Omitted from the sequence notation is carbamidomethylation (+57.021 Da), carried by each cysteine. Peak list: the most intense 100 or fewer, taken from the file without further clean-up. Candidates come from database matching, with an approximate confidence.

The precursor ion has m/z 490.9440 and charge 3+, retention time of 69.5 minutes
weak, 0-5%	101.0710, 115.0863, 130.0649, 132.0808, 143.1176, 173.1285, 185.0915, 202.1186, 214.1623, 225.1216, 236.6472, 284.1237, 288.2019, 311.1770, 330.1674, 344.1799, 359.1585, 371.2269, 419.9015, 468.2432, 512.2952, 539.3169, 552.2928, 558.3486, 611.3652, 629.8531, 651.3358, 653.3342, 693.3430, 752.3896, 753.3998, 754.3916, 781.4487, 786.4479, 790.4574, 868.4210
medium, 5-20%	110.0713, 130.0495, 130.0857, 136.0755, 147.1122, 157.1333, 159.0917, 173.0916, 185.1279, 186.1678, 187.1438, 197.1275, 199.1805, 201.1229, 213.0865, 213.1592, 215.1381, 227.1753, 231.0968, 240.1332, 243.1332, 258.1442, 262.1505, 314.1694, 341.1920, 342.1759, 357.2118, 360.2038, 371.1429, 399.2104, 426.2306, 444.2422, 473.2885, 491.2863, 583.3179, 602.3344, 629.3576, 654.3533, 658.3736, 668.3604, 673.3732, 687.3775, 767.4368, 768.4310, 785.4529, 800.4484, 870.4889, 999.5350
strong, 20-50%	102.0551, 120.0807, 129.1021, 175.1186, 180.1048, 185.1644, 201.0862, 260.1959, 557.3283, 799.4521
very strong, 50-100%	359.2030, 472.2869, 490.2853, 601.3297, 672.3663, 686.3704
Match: KEVSLEIAELPSR
Confidence: very strong
Molecular formula: C64H111N17O22 | Precursor mass error: +0.8 ppm | Matched intensity: 65% | Bond coverage: 11 of 12 | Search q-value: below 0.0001 | Species: Marchantia polymorpha | Neutral mass: 1469.810 Da | Residues whose order the peaks leave open: K1-E2
Identified fragments:
102.0551	imm(E)
157.1333	int. IA-CO
173.0916	int. AE-CO
173.1285	int. SL-CO
175.1186	y_1
180.1048	y_3^2
185.0915	int. PS
185.1279	int. IA
201.0862	int. AE
201.1229	int. SL
215.1381	int. LE-CO
225.1216	int. LE-H2O
236.6472	y_4^2
240.1332	b_2-H2O
243.1332	int. LE
258.1442	b_2
262.1505	y_2
314.1694	int. EIA
330.1674	int. SLE
341.1920	y_3-H2O
342.1759	y_3-NH3
357.2118	b_3
359.2030	y_3
360.2038	y_3 M+1
426.2306	b_4-H2O
444.2422	b_4
472.2869	y_4
473.2885	y_4 M+1
539.3169	b_5-H2O
557.3283	b_5
583.3179	y_5-H2O
601.3297	y_5
602.3344	y_5 M+1
654.3533	y_6-H2O
658.3736	a_6
668.3604	b_6-H2O
672.3663	y_6
673.3732	y_6 M+1
686.3704	b_6
687.3775	b_6 M+1
767.4368	y_7-H2O
781.4487	b_7-H2O
785.4529	y_7
799.4521	b_7
800.4484	b_7 M+1
870.4889	b_8
999.5350	b_9

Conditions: The sample derives from Marchantia polymorpha. Recorded for this sample: run type: fraction series; material: thallus with rhizoids; pooled conditions: Tak-1, Tak-2, Mpfer-1, Mpmri-1; extract: strong cation exchange fractionation; fraction: SCX fraction 8. Proteolysis: trypsin. Recorded with HCD fragmentation (instrument: Q Exactive Plus).